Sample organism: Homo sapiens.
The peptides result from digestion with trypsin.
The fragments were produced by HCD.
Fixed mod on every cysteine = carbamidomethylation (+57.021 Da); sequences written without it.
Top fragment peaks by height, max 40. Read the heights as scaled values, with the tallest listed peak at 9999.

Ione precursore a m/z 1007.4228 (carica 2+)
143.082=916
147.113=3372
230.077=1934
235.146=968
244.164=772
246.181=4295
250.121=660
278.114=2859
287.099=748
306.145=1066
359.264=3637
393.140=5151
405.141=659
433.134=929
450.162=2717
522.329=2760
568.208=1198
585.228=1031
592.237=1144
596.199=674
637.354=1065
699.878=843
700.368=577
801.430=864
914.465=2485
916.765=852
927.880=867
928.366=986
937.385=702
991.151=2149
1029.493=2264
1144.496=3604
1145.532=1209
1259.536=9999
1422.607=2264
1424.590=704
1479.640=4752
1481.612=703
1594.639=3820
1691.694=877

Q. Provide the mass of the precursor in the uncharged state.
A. M = (m/z − 1.00728) × 2 = 2012.831 Da.

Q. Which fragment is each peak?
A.
mz,ion
1259.536,y10
393.140,int. YND
1479.640,y12
246.181,y2
1594.639,y13
359.264,y3
1144.496,y9
147.113,y1
278.114,int. YN
522.329,y4
450.162,int. YNDG
914.465,y7
1029.493,y8
1422.607,y11
230.077,int. ND
592.237,b5
306.145,b2
637.354,y5
143.082,b1
1691.694,y14-NH3
927.880,y15-NH3++
287.099,int. NDG
250.121,int. YN-CO

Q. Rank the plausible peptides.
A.
  [Carbamyl]-VYNDGYDDDNYDYIVK: near certain

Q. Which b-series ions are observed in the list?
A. b1, b2 and b5.

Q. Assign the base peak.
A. m/z: 1259.536 | Ion: y10 | Description: the last 10 residues (DDDNYDYIVK), charge 1+